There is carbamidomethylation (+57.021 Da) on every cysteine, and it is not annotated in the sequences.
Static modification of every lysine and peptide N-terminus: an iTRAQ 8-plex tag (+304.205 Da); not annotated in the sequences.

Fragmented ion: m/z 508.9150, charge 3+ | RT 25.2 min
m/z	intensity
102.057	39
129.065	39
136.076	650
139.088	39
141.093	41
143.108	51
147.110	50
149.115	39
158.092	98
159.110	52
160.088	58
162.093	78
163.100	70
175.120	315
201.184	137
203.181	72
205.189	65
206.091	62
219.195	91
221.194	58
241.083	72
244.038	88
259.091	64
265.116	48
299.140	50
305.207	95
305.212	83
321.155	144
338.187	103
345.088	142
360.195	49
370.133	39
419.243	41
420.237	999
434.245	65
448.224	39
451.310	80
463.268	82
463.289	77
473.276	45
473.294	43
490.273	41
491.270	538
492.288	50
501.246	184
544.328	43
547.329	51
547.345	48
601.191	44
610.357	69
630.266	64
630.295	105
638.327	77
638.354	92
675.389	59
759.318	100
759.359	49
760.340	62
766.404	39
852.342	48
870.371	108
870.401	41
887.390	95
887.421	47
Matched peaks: 136.076 immonium Y | 158.092 y1-NH3 | 175.120 y1 | 241.083 internal EE-H2O | 259.091 internal EE | 305.212 cleaved tag | 321.155 y2-NH3 | 338.187 y2 | 420.237 b1 | 463.289 a2 | 491.270 b2 | 501.246 y3 | 610.357 a3 | 630.295 y4 | 638.354 b3 | 759.318 y5 | 766.404 b4 | 870.371 y6-NH3 | 887.390 y6
Candidate: DAFQEEYYR, probability 90%
PTMs: only the fixed ones | Calculated mass: 1523.7199 Da | Cleavages seen: 8 of 8 | Protein: 1-acyl-sn-glycerol-3-phosphate acyltransferase delta (AGPAT4, A0ABI7ZSY2) | Protein positions: 399-407

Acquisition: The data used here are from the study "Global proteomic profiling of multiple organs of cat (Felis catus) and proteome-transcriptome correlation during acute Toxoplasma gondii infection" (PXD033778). In terms of species, the sample is from Felis catus. Conditions of this sample: time: 7 days post-infection. Digestion: trypsin. Instrument of acquisition: TripleTOF 5600.